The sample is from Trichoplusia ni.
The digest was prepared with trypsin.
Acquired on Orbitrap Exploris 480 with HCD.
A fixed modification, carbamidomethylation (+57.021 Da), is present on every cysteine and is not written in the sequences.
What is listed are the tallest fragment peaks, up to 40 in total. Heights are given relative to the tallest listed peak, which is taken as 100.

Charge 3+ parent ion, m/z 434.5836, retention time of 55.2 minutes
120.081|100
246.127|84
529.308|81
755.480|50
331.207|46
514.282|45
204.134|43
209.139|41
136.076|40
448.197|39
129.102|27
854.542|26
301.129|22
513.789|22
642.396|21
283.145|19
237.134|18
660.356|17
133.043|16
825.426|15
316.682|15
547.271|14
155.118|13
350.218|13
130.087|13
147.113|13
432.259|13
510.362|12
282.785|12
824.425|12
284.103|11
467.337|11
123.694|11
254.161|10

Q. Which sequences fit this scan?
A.
* FYHVLLPREK 99%

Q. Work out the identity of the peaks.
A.
147.113: y(1)
432.259: y(3)
529.308: y(4)
642.396: y(5)
755.480: y(6)
854.542: y(7)
331.207: y(8)³⁺
448.197: b(3)
547.271: b(4)
660.356: b(5)
513.789: b(8)²⁺
129.102: y(1)-H2O
130.087: y(1)-NH3
283.145: a(2)
209.139: HV-CO internal
237.134: HV internal
254.161: PR internal
301.129: YH internal
350.218: HVL internal
120.081: imm. F
136.076: imm. Y